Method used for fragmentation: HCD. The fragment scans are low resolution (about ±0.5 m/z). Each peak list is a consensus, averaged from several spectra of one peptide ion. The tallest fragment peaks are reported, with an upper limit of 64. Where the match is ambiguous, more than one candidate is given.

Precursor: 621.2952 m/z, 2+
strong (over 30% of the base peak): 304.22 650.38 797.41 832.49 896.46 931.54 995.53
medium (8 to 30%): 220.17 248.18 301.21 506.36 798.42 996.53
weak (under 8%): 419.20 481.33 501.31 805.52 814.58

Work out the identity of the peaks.
304.22 y2, 419.20 y3, 506.36 y4, 650.38 y6, 797.41 y7, 798.42 y7 M+1, 805.52 b8-H2O, 896.46 y8, 995.53 y9, 996.53 y9 M+1

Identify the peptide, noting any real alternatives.
1. FVVVM(ox)SGSDER: 99%

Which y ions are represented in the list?
y2, y3, y4, y6, y7, y8 and y9.

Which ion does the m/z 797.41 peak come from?
mz=797.41; ion=y7; description=the last 7 residues (MSGSDER), charge 1+